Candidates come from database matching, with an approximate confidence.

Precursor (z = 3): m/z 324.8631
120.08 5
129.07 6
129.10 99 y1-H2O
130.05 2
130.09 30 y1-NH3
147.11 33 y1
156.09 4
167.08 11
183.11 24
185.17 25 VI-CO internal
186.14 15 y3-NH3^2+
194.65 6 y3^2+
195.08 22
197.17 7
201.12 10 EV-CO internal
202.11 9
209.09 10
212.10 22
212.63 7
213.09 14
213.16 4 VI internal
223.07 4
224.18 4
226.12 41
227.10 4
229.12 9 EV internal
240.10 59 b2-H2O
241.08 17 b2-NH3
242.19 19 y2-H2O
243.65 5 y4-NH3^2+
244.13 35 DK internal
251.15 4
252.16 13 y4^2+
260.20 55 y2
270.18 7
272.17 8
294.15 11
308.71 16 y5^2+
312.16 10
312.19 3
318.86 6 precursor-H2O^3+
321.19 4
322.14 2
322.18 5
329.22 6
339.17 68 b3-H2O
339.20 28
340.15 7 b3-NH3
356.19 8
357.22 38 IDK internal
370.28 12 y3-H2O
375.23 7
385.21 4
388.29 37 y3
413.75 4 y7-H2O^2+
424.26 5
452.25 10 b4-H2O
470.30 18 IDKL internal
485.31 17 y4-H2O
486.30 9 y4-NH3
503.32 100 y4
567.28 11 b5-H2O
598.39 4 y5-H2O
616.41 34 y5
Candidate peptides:
1. QEVIDKLK, probability 0.99
Mods: none; Formula: C43H77N11O14; Theoretical neutral mass: 971.5651 Da; Cleavages seen: 5 of 7; Measured neutral mass: 971.567 Da

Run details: Origin (species): Homo sapiens. Enzyme used for proteolysis: trypsin. The fragments were produced by HCD.